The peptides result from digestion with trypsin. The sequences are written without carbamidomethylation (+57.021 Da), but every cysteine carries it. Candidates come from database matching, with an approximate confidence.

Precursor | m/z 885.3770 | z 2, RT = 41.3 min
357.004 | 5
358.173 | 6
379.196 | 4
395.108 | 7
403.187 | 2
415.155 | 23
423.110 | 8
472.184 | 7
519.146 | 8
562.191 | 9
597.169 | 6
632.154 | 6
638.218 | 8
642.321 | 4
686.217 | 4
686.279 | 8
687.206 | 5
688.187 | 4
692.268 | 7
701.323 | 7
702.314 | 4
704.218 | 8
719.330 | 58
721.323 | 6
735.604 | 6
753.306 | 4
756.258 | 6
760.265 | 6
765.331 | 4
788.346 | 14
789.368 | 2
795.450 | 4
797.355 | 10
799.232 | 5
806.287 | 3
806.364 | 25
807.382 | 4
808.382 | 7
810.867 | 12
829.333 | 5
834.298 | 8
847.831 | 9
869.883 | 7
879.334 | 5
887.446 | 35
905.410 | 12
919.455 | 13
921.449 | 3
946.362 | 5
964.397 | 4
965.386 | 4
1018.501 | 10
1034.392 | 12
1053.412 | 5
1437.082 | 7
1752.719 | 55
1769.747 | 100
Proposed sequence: NANDECFLSPENMTK
Certainty: fairly confident, 90%
PTMs: only the fixed ones; Elemental formula: C72H112N20O28S2; Monoisotopic mass: 1768.7396 Da; Explained intensity: 32%; Bonds covered: 6 of 14; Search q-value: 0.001; Residues the ladder does not order: N1-D4, E5-C6, P10-N12, M13-K15
What each peak is: {"y6": 719.330, "y7": 806.364, "b4": 415.155, "y7-H2O": 788.346, "y8": 919.455, "b9-NH3": 1034.392, "b6": 704.218, "int NDEC": 519.146, "int PENM": 472.184, "y6-H2O": 701.323, "b6-NH3": 687.206, "b8-H2O": 946.362, "b6-H2O": 686.217, "y6-NH3": 702.314, "b8": 964.397, "y3": 379.196}